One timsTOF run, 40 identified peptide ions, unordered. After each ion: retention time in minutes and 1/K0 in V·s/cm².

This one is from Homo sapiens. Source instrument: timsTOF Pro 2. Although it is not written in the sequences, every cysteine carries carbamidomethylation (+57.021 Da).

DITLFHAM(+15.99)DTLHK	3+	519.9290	58.1	0.812
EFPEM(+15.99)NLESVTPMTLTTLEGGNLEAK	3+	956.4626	94.5	1.148
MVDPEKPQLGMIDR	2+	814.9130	58.2	1.103
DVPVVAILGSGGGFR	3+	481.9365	89.6	0.856
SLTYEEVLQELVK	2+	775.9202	95.4	1.065
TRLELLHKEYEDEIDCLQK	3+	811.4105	63.2	0.998
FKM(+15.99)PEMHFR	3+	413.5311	41.3	0.784
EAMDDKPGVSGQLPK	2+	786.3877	42.1	1.059
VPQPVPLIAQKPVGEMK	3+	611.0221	62.4	0.962
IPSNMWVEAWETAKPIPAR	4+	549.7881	83.4	0.838
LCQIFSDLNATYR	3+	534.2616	74.3	0.863
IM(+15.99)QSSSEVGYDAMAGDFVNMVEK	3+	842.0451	87.8	1.100
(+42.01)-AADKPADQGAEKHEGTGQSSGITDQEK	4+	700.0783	28.7	0.926
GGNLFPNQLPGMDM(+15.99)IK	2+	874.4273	80.4	1.099
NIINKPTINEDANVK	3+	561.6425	46.7	0.848
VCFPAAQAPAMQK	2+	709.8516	56.9	1.010
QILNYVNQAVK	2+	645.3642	59.9	1.000
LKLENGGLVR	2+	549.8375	44.1	0.931
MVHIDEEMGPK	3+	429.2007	44.9	0.766
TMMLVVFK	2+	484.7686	75.3	0.843
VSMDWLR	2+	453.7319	65.3	0.828
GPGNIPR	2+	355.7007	36.3	0.776
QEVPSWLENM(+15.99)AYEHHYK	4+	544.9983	57.9	0.826
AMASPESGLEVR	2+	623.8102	49.8	0.951
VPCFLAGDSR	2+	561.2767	55.8	0.920
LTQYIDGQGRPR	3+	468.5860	34.8	0.824
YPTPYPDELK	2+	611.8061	57.1	0.969
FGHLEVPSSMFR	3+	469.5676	67.9	0.781
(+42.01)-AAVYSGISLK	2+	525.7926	74.2	0.889
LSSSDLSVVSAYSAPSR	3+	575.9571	40.4	0.877
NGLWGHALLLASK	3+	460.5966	70.3	0.786
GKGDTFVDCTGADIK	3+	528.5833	46.1	0.845
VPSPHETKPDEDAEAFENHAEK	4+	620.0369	39.4	0.928
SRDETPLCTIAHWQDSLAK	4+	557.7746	72.7	0.911
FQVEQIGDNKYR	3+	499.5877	47.8	0.822
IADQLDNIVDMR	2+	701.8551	72.9	1.021
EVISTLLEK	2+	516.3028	62.0	0.877
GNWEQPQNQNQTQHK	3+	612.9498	25.8	0.818
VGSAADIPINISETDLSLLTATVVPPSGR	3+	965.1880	104.3	1.189
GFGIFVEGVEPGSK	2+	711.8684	77.0	1.009